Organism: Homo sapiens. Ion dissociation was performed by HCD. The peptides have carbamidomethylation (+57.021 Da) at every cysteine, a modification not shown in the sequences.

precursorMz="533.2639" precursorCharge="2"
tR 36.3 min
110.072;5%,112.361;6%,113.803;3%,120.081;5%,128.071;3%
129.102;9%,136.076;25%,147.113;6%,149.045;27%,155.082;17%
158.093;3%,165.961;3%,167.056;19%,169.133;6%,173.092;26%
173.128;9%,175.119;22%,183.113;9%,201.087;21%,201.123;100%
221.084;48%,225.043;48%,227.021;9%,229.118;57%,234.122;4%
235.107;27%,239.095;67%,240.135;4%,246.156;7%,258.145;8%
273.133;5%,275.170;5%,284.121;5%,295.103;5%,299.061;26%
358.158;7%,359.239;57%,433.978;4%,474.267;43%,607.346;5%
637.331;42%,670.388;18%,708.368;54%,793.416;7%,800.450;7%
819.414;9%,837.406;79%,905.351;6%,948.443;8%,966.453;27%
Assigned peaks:
175.119 y1 +R
246.156 y2 +A
359.239 y3 +L
474.267 y4 +D
637.331 y5 +Y
708.368 y6 +A
837.406 y7 +Q[Deamidated]
966.453 y8 +E
229.118 b2 +VE
358.158 b3 +Q[Deamidated]
158.093 y1-NH3
948.443 y8-H2O
201.123 a2
173.092 int. Q[Deamidated]A-CO
201.087 int. Q[Deamidated]A
235.107 int. AY
136.076 Imm-Y
Peptide call: VEQ[Deamidated]AYDLAR (almost certain)
Mods: deamidation on Q3
Calculated mass: 1064.5138 Da
Precursor mass error: -0.6 ppm
Matched intensity: 59%